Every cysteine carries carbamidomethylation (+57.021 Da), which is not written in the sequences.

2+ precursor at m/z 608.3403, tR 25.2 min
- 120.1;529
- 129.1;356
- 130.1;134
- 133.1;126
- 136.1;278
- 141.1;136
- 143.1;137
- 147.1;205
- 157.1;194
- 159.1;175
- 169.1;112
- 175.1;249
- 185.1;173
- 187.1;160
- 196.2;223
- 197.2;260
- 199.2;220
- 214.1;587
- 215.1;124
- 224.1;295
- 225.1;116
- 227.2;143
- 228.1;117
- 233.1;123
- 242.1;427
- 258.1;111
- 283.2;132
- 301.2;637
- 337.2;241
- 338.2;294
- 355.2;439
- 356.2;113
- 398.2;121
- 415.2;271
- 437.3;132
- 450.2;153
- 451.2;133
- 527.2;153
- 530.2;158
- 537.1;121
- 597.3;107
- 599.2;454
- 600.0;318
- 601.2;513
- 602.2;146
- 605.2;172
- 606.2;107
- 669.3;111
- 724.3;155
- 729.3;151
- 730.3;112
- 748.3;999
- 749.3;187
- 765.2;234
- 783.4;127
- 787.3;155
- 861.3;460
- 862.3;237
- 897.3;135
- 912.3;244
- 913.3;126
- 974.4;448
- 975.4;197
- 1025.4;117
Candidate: QLLLFADNPGK
Match confidence: 0.99
Monoisotopic mass: 1214.6659 Da | Intensity explained: 62% | Bonds covered: 8 of 10 | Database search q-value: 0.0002 | Protein's organism: Drosophila melanogaster | Precursor neutral mass: 1214.666 Da
Identified fragments: [(120.1, "imm F"), (129.1, "y1-H2O"), (147.1, "y1"), (187.1, "y2-NH3"), (214.1, "a2"), (224.1, "b2-H2O"), (242.1, "b2"), (283.2, "y3-H2O"), (301.2, "y3"), (337.2, "b3-H2O"), (338.2, "b3-NH3"), (355.2, "b3"), (356.2, "b3 isotope"), (398.2, "y4-NH3"), (415.2, "y4"), (450.2, "b4-H2O"), (530.2, "y5"), (597.3, "b5-H2O"), (599.2, "p-H2O++"), (601.2, "y6"), (602.2, "y6 isotope"), (669.3, "b6-NH3"), (748.3, "y7"), (749.3, "y7 isotope"), (783.4, "b7-H2O"), (861.3, "y8"), (862.3, "y8 isotope"), (897.3, "b8-H2O"), (974.4, "y9"), (975.4, "y9 isotope")]

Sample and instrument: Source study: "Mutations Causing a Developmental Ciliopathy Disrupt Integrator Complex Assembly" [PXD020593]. The study covers Drosophila melanogaster and Homo sapiens. Nuclear extracts, anti-FLAG agarose immunoprecipitation, S-Trap digestion with trypsin; nanoLC-MS/MS on C18 PepMap column, Orbitrap Fusion, positive mode top-speed DDA with ion-trap CID MS/MS, label free. The proteins had been digested by trypsin. Which instrument? Orbitrap Fusion. The fragment scans are low resolution (about ±0.5 m/z).